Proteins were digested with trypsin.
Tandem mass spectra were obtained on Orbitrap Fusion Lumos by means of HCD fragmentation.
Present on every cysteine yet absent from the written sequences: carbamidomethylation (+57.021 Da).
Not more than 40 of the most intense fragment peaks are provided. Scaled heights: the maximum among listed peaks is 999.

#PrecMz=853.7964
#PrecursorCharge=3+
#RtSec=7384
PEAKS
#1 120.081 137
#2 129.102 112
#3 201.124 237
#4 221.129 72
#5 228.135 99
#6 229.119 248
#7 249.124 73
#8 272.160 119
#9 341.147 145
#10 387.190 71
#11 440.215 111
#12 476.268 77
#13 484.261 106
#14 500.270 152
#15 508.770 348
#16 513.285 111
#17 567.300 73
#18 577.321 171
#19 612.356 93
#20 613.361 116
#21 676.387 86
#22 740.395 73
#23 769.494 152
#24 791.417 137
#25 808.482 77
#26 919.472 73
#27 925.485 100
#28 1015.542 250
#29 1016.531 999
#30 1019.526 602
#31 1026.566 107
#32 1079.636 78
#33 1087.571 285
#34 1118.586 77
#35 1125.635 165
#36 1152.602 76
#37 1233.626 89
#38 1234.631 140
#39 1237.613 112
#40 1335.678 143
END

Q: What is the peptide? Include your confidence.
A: VETGIIKPGMVVTFAPQN(deam)VTTEVK (98%)

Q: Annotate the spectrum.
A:
476.268 y4
577.321 y5
676.387 y6
791.417 y7
919.472 y8
1016.531 y9
508.770 y9^2+
1087.571 y10
1234.631 y11
1335.678 y12
229.119 b2
387.190 b4
500.270 b5
613.361 b6
1026.566 b10
1125.635 b11
129.102 y1-18
201.124 a2
221.129 internal TF-28
249.124 internal TF
272.160 internal TGI
341.147 internal PQN(deam)
440.215 internal PQN(deam)V
484.261 internal PGMVV
120.081 imm. F

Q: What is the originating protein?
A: Elongation factor 1-alpha (eef-1A.1, P53013), residues 267 to 290.

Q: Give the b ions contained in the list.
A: b2, b4, b5, b6, b10 and b11.

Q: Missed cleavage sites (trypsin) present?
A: It has none.

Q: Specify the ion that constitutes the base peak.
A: m/z 1016.531 represents y9, namely the last 9 residues (PQNVTTEVK), charge 1+.